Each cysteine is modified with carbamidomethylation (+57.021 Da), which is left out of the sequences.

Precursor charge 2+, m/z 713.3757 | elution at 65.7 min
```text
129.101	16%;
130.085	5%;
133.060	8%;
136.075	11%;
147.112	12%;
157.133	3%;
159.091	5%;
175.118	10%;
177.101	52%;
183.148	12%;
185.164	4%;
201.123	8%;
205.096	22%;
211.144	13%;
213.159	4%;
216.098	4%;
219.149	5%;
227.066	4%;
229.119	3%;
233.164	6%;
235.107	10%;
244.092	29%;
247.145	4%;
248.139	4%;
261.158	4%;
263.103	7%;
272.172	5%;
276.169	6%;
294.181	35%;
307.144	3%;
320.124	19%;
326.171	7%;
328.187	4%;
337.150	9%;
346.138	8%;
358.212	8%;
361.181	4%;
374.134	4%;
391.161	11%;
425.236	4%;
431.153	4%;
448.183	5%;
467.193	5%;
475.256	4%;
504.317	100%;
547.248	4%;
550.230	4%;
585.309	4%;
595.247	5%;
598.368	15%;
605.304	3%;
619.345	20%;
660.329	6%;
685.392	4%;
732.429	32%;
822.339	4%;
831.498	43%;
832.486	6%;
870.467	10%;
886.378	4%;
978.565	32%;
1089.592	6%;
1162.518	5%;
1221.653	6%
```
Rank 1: GFN[Deamidated]QFVLDPIFK
P(correct): 0.99
Modified residues: deamidation on N3 | Chemical formula: C70H100N14O18 | Calculated mass: 1424.7340 Da | Bonds covered: 9 of 11
Assignments: 147.112 y1, 294.181 y2, 504.317 y4, 619.345 y5, 732.429 y6, 831.498 y7, 978.565 y8, 1221.653 y10, 205.096 b2, 320.124 b3, 448.183 b4, 595.247 b5, 129.101 y1-H2O, 130.085 y1-NH3, 276.169 y2-H2O, 1089.592 y9-NH3, 431.153 b4-NH3, 177.101 a2, 183.148 internal-PI-CO, 185.164 internal-VL-CO, 201.123 internal-LD-CO, 211.144 internal-PI, 213.159 internal-VL, 216.098 internal-N[Deamidated]Q-CO, 219.149 internal-FV-CO, 229.119 internal-LD, 233.164 internal-IF-CO, 235.107 internal-FN[Deamidated]-CO, 244.092 internal-N[Deamidated]Q, 247.145 internal-FV, 261.158 internal-IF, 263.103 internal-FN[Deamidated], 326.171 internal-LDP, 328.187 internal-VLD, 358.212 internal-PIF, 391.161 internal-FN[Deamidated]Q, 425.236 internal-VLDP, 475.256 internal-FVLD

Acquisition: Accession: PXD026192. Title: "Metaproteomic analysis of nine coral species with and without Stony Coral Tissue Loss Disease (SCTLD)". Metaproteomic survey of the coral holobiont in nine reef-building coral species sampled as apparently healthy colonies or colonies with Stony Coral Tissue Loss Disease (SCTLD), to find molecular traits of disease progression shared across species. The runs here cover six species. Experimental condition: organism: Dichocoenia stokesii; material: coral nubbin (tissue with skeleton). Protease for the digest: trypsin. Data were collected on Orbitrap Fusion Lumos.